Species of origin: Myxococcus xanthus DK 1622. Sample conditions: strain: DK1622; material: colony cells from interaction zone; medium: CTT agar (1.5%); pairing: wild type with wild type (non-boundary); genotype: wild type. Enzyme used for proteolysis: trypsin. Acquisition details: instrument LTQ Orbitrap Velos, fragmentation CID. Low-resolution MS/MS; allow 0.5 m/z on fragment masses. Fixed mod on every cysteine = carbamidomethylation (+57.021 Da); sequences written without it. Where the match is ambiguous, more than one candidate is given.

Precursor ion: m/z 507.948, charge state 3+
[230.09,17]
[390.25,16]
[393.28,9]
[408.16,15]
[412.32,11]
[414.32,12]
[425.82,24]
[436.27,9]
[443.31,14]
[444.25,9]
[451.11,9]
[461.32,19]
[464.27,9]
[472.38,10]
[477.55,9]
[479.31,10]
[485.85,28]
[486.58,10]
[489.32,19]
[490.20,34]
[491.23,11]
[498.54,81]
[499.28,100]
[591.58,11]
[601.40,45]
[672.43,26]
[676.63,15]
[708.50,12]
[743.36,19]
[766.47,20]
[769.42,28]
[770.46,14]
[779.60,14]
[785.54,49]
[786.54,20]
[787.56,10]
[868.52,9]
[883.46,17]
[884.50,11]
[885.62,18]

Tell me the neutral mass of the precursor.
1520.822 Da, i.e. (m/z − 1.00728) × 3.

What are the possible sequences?
VAVAAGPAAAAAPVEEK, secure

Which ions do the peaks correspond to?
y5 at 601.40 | y6 at 672.43 | y7 at 743.36 | y9 at 885.62 | y9(2+) at 443.31 | y13(2+) at 591.58 | y15(2+) at 676.63 | b5 at 412.32 | b9 at 708.50 | b10 at 779.60 | b10(2+) at 390.25 | b11(2+) at 425.82 | b12(2+) at 461.32 | y9-NH3 at 868.52

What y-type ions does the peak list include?
y5, y6, y7, y9, y13 and y15.

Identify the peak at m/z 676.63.
m/z 676.63 corresponds to y15(2+), i.e. the last 15 residues (VAAGPAAAAAPVEEK), charge 2+.

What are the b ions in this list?
b5, b9, b10, b11 and b12.

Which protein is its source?
Large ribosomal subunit protein bL12 (rplL, Q1D7U4), residues 37 to 53.